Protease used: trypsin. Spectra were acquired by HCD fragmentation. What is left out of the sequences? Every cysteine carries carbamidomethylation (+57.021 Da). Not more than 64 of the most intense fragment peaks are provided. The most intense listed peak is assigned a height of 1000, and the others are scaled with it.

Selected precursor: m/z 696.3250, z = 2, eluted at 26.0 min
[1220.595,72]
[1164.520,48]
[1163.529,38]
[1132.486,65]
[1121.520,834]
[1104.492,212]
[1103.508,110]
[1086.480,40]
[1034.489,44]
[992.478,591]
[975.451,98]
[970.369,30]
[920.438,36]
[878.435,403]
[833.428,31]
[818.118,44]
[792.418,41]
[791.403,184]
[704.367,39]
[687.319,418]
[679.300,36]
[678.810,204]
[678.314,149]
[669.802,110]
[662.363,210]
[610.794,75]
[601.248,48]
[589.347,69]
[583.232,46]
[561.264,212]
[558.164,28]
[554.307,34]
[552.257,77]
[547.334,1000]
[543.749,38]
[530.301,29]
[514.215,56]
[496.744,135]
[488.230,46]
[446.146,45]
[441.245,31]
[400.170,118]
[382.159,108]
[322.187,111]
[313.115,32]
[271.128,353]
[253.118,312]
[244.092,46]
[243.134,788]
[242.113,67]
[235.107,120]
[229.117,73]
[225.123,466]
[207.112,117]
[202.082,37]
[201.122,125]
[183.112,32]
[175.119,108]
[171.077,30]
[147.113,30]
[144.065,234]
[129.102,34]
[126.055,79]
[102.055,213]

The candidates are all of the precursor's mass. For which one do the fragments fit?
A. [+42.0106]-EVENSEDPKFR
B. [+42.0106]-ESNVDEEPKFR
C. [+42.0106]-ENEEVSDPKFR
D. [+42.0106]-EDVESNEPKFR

Choose A, [+42.0106]-EVENSEDPKFR. Match counts for b and y ions: 16 for A, 6 for B, 6 for C and 5 for D.

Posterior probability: 99%
Peaks accounted for:
| m/z | ion |
|---|---|
| 102.055 | immonium E |
| 144.065 | a1 |
| 175.119 | y1 |
| 201.122 | internal VE-CO |
| 202.082 | internal NS |
| 229.117 | internal VE |
| 243.134 | a2 |
| 244.092 | internal EN |
| 253.118 | b2-H2O |
| 271.128 | b2 |
| 322.187 | y2 |
| 382.159 | b3-H2O |
| 400.170 | b3 |
| 488.230 | y8-NH3²⁺ |
| 496.744 | y8²⁺ |
| 514.215 | b4 |
| 547.334 | y4 |
| 552.257 | y9-H2O²⁺ |
| 561.264 | y9²⁺ |
| 583.232 | b5-H2O |
| 601.248 | b5 |
| 610.794 | y10²⁺ |
| 662.363 | y5 |
| 687.319 | p-H2O²⁺ |
| 791.403 | y6 |
| 878.435 | y7 |
| 975.451 | y8-NH3 |
| 992.478 | y8 |
| 1103.508 | y9-H2O |
| 1104.492 | y9-NH3 |
| 1121.520 | y9 |
| 1220.595 | y10 |